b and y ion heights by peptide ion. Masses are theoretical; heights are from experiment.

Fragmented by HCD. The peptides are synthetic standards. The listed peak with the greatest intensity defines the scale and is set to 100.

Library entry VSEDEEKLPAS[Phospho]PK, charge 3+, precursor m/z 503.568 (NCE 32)
147.113 ... 57 = y1
187.108 ... 41 = b2
244.166 ... 98 = y2
431.177 ... 8 = b4
475.241 ... 11 = y8(2+)
579.254 ... 100 = y5
597.276 ... 19 = y10(2+)
661.797 ... 17 = y11(2+)
692.338 ... 31 = y6
705.313 ... 97 = y12(2+)
820.433 ... 18 = y7

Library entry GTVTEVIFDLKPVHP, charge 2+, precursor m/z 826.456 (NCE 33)
116.071 ... 89 = y1
159.076 ... 17 = b2
253.130 ... 46 = y2
258.145 ... 16 = b3
359.193 ... 23 = b4
449.251 ... 100 = y4
488.235 ... 39 = b5
577.346 ... 34 = y5
582.842 ... 12 = y10(2+)
587.304 ... 44 = b6
690.430 ... 42 = y6
697.888 ... 27 = y12(2+)
700.388 ... 26 = b7
805.457 ... 34 = y7
952.525 ... 87 = y8
1065.609 ... 68 = y9
1164.678 ... 32 = y10
1293.720 ... 17 = y11
1394.768 ... 17 = y12

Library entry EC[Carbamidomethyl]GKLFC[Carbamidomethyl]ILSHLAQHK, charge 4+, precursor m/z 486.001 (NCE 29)
147.113 ... 31 = y1
284.172 ... 13 = y2
290.081 ... 5 = b2
298.679 ... 4 = y5(2+)
311.847 ... 3 = y8(3+)
367.209 ... 18 = y6(2+)
402.885 ... 10 = y10(3+)
410.725 ... 32 = y7(2+)
412.230 ... 5 = y3
451.908 ... 9 = y11(3+)
467.267 ... 78 = y8(2+)
483.267 ... 25 = y4
523.809 ... 78 = y9(2+)
532.301 ... 12 = y13(3+)
551.308 ... 100 = y14(3+)
596.352 ... 24 = y5
598.964 ... 19 = b15(3+)
603.824 ... 97 = y10(2+)
604.652 ... 28 = y15(3+)
677.358 ... 36 = y11(2+)
733.410 ... 14 = y6
733.900 ... 34 = y12(2+)
765.384 ... 2 = b13(2+)
820.442 ... 21 = y7
826.459 ... 2 = y14(2+)
933.526 ... 11 = y8

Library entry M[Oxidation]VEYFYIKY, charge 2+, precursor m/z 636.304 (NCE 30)
182.081 ... 14 = y1
247.111 ... 67 = b2
310.176 ... 100 = y2
376.154 ... 54 = b3
423.260 ... 21 = y3
539.217 ... 10 = b4
586.324 ... 25 = y4
686.285 ... 20 = b5
733.392 ... 23 = y5
849.349 ... 10 = b6
896.455 ... 28 = y6
1025.498 ... 53 = y7
1124.566 ... 10 = y8

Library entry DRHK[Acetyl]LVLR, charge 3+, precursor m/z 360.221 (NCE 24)
175.119 ... 19 = y1
194.139 ... 2 = y3(2+)
205.101 ... 21 = b3(2+)
250.681 ... 3 = y4(2+)
272.135 ... 15 = b2
288.203 ... 40 = y2
290.154 ... 67 = b4(2+)
335.734 ... 19 = y5(2+)
346.696 ... 27 = b5(2+)
387.271 ... 100 = y3
396.230 ... 9 = b6(2+)
404.264 ... 10 = y6(2+)
409.194 ... 36 = b3
452.772 ... 2 = b7(2+)
482.314 ... 1 = y7(2+)
500.355 ... 92 = y4
579.300 ... 32 = b4
670.461 ... 29 = y5
692.384 ... 7 = b5
791.452 ... 1 = b6